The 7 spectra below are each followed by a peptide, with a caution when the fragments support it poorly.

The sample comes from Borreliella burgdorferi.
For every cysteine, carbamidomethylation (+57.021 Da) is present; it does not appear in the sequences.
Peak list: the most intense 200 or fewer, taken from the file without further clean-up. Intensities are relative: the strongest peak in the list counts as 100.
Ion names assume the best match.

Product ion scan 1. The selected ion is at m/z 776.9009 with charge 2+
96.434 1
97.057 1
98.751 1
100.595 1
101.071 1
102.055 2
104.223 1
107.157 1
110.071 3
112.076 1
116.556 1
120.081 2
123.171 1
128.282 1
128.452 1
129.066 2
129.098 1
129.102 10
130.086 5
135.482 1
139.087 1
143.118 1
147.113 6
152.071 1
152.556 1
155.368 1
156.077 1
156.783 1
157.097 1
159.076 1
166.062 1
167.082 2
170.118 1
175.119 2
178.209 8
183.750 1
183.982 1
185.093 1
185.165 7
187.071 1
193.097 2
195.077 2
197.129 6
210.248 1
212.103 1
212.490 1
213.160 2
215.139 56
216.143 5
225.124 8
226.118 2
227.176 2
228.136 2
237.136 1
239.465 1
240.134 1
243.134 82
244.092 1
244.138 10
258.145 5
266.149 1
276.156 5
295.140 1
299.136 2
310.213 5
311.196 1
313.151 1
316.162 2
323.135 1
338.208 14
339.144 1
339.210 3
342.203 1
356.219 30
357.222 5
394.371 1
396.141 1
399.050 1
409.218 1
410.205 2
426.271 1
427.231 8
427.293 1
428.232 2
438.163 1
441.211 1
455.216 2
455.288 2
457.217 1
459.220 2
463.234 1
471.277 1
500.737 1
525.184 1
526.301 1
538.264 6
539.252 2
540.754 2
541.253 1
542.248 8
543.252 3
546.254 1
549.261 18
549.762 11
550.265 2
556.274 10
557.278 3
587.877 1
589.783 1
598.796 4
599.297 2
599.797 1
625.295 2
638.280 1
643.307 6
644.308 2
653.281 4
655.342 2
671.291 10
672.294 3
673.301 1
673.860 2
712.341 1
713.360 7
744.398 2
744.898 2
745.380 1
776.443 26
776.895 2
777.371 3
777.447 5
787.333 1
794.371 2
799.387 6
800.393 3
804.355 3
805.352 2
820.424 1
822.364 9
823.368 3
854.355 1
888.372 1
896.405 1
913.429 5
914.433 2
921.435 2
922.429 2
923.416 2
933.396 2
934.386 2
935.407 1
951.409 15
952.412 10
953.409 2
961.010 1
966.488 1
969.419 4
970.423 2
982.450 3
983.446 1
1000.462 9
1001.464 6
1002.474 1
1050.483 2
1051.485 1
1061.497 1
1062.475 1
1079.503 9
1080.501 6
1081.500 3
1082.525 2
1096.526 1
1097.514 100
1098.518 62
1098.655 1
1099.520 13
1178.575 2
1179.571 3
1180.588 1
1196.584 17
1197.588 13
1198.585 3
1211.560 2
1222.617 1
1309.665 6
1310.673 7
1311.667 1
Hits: no peptide assigned
Neutral mass: 1551.787 Da

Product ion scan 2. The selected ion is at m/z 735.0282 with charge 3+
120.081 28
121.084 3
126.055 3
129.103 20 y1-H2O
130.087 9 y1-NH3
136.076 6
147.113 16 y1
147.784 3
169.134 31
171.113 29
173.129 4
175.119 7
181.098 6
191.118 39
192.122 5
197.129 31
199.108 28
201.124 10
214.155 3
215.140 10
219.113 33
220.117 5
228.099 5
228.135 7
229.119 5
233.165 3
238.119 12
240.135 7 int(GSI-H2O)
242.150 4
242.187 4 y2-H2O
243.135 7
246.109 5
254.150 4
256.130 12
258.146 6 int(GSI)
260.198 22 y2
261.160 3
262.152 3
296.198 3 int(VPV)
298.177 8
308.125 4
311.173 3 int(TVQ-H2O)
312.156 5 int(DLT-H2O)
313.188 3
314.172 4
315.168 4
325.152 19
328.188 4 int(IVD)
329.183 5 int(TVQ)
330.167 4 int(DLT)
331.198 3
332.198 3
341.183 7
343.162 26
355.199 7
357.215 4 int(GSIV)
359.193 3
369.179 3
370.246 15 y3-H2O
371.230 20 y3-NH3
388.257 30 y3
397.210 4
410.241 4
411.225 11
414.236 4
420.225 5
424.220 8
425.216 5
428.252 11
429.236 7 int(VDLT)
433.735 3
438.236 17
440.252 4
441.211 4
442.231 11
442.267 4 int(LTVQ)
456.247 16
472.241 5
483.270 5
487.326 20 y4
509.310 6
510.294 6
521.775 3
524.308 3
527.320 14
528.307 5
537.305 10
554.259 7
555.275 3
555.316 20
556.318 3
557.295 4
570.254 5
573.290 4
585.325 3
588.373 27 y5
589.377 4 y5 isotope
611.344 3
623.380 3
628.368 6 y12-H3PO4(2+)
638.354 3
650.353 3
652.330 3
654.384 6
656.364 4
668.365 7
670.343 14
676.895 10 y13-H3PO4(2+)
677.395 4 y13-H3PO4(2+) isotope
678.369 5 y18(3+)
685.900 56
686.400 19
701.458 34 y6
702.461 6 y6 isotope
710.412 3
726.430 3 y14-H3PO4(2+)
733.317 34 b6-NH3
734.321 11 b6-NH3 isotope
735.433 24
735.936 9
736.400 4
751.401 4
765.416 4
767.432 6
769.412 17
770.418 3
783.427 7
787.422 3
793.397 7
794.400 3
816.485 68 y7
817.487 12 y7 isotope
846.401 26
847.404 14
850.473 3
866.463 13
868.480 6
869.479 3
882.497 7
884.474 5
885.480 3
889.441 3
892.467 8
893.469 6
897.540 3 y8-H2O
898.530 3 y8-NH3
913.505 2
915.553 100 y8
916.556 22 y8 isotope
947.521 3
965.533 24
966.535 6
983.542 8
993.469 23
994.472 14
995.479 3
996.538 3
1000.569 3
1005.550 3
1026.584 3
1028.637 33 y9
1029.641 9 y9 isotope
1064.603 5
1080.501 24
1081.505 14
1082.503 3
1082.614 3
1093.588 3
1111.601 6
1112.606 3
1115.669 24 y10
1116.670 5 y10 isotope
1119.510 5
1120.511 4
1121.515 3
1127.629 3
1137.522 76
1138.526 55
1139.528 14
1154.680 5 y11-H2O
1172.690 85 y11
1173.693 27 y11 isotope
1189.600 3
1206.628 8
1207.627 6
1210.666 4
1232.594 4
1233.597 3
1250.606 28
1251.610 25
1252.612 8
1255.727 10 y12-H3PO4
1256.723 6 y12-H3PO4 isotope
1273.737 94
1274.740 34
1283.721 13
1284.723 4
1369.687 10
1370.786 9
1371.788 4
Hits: {"S(+79.97)MRVPVPT(+79.97)GSIVDLTVQLK selected as M+3": 0.75, "S(+79.97)MRVPVPTGS(+79.97)IVDLTVQLK selected as M+3": 0.10, "SMRVPVPT(+79.97)GS(+79.97)IVDLTVQLK selected as M+3": 0.10}
Too few site-determining ions to place the modification firmly.
Neutral mass: 2202.063 Da (M+3 peak)

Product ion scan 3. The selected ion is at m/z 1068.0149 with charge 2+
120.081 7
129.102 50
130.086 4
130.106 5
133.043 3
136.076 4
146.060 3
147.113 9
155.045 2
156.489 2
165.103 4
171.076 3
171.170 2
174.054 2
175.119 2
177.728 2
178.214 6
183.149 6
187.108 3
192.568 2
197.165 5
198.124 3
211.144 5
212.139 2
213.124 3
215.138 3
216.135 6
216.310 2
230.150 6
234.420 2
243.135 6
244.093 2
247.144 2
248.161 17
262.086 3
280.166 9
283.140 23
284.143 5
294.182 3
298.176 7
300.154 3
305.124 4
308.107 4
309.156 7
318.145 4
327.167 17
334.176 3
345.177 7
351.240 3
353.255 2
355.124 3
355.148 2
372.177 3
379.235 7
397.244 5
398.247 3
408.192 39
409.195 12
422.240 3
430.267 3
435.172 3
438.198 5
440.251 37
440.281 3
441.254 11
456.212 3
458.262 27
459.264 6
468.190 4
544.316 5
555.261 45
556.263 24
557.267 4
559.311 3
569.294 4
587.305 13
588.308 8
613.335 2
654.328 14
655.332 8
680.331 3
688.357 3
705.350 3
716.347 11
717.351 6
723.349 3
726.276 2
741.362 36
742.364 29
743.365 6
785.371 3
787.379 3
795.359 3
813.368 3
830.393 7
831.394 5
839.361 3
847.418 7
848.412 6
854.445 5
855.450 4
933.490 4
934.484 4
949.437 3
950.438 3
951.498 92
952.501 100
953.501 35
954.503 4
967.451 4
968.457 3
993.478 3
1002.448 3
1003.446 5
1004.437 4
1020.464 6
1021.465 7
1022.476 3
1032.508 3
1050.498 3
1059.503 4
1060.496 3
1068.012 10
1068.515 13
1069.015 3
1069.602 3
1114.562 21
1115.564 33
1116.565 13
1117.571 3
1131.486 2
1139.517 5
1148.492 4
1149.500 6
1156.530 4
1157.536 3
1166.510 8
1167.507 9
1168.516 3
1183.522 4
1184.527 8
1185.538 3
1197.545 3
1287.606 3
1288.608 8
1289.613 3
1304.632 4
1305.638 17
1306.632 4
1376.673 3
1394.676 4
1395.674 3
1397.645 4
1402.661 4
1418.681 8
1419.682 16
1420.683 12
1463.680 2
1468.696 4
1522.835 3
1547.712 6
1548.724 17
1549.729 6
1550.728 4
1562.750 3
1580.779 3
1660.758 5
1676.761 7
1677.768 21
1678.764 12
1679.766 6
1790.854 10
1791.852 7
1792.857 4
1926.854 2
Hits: unknown
Neutral mass: 2134.015 Da

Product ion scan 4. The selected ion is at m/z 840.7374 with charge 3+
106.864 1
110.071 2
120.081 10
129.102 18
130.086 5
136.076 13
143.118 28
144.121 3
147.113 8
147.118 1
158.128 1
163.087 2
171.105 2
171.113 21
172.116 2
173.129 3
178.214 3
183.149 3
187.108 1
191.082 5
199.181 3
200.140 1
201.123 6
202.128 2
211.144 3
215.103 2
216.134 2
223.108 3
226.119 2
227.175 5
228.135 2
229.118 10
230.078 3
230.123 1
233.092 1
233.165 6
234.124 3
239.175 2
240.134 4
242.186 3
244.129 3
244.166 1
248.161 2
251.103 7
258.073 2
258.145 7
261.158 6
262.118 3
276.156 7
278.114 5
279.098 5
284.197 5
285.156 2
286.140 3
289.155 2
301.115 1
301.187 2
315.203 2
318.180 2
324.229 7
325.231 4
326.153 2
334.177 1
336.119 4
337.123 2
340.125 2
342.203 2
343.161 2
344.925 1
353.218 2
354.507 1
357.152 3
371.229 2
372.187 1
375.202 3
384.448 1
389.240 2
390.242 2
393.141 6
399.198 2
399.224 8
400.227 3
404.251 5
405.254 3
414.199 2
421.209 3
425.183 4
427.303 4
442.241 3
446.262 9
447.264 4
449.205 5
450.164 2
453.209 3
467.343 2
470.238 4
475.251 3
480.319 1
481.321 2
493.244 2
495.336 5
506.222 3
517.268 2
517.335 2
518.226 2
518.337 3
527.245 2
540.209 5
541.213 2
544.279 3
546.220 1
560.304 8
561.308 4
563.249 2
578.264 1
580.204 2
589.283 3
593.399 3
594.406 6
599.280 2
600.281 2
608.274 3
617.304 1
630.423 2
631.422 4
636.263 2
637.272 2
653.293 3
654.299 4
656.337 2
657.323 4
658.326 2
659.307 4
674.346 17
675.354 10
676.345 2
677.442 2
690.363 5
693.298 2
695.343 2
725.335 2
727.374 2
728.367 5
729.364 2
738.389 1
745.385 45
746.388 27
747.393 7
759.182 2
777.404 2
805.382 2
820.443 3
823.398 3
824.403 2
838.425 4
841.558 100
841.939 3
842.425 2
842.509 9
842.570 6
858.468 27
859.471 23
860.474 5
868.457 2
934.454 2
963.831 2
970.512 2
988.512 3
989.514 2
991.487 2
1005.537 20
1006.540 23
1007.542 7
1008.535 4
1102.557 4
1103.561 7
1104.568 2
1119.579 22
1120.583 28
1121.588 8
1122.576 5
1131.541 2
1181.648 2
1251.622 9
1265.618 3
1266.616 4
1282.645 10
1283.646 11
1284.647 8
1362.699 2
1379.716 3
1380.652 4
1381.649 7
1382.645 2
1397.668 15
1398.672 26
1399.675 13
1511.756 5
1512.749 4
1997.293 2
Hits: no reliable match
Neutral mass: 2519.190 Da

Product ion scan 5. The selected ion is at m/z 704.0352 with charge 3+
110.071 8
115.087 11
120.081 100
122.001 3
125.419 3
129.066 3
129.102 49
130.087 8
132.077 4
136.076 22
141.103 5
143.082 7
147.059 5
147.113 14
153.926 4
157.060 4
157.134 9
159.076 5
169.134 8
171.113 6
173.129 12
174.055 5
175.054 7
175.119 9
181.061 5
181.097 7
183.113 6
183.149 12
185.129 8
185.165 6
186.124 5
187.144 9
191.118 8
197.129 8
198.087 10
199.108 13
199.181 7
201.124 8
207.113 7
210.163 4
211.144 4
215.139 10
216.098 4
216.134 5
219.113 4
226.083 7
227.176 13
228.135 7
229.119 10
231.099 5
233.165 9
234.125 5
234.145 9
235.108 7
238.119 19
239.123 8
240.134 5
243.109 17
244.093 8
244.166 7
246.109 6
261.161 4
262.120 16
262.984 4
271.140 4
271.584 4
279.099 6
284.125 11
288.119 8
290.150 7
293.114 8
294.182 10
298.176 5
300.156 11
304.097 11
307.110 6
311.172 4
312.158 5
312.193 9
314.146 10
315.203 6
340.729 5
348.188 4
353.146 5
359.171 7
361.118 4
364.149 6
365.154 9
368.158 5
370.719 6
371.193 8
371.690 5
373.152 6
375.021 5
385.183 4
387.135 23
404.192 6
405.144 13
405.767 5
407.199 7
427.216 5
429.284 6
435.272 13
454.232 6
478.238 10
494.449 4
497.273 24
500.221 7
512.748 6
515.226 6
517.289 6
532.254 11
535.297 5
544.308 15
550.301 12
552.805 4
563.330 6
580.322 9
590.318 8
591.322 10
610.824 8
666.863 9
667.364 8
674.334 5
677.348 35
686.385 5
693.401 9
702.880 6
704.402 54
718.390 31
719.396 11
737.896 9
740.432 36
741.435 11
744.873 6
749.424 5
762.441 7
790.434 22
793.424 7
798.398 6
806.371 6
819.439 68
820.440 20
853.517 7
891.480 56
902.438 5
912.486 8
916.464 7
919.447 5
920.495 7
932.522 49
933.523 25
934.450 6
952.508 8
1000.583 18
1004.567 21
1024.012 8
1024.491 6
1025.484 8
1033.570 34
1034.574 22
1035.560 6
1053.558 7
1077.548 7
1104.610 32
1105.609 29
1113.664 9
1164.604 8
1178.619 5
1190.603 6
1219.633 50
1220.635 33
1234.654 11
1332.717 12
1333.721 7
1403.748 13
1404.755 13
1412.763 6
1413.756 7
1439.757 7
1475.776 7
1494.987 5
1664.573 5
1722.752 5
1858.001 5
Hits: unassigned
Neutral mass: 2109.084 Da

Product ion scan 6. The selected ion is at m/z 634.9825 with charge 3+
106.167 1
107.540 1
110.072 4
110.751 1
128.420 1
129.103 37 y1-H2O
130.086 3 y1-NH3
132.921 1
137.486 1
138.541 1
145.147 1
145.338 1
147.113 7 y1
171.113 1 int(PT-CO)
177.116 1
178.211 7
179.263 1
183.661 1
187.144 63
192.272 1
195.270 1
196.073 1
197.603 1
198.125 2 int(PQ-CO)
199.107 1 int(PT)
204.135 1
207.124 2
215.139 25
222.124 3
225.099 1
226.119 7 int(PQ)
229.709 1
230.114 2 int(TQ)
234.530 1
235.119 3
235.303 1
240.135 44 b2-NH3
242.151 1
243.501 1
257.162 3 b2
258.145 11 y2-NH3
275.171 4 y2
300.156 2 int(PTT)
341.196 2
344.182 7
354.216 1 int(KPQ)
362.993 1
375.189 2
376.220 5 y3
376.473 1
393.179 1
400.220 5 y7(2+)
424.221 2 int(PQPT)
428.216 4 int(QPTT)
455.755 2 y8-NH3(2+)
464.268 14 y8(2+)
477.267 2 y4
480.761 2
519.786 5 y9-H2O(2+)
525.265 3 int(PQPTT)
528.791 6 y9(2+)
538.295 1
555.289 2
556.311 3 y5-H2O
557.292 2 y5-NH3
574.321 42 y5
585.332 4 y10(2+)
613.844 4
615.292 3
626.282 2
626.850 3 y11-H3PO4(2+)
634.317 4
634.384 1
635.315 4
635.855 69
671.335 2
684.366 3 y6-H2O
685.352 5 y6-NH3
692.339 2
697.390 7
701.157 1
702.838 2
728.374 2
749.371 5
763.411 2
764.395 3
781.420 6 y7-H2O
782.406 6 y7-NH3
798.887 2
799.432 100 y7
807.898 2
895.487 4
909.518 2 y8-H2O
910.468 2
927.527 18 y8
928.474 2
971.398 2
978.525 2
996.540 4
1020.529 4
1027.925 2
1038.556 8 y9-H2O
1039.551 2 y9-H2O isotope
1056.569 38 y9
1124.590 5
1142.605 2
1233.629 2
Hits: {"QKS(+79.97)KT(+79.97)IEKPQPTTQK selected as M+1": 0.80, "Q(+0.98)KS(+79.97)KT(+79.97)IEKPQPTTQK": 0.20}
Deamidation and a 13C precursor both add about 1 Da.
Neutral mass: 1901.926 Da (M+1 peak)

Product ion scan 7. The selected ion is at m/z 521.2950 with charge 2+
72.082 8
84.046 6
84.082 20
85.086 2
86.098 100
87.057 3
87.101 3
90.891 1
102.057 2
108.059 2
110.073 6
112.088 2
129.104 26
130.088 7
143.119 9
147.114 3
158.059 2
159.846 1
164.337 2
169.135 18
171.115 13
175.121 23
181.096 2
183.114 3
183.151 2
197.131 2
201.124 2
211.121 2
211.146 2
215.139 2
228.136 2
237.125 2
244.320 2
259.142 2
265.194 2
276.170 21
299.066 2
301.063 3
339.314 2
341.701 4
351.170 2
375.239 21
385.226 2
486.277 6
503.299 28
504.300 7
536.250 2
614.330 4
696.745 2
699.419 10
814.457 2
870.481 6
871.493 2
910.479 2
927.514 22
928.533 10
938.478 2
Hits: unidentified
Neutral mass: 1040.575 Da